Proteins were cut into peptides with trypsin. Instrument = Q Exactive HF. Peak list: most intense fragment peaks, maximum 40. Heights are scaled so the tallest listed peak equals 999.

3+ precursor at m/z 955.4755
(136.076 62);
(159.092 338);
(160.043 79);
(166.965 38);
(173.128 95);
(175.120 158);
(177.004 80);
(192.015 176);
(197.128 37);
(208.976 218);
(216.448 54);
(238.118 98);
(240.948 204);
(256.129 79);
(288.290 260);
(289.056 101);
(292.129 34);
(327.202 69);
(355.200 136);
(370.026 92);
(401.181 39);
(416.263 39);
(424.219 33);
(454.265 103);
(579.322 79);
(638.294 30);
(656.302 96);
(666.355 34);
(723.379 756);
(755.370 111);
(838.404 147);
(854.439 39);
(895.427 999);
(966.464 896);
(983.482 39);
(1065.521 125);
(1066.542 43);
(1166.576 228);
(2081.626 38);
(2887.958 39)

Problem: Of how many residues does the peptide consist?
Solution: Peptide length = 29 residues.

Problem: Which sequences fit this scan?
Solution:
* VDWPSAVVEGGSSGSGLLTVAGDGSYQLR 99%

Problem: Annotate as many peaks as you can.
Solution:
175.120  y1+
416.263  y3+
579.322  y4+
666.355  y5+
723.379  y6+
838.404  y7+
895.427  y8+
966.464  y9+
1065.521  y10+
1166.576  y11+
401.181  b3+
656.302  b6+
755.370  b7+
854.439  b8+
983.482  b9+
638.294  b6-H2O+
238.118  PSA-H2O internal
256.129  PSA internal
292.129  YQ internal
355.200  PSAV internal
454.265  PSAVV internal
136.076  imm. Y
159.092  imm. W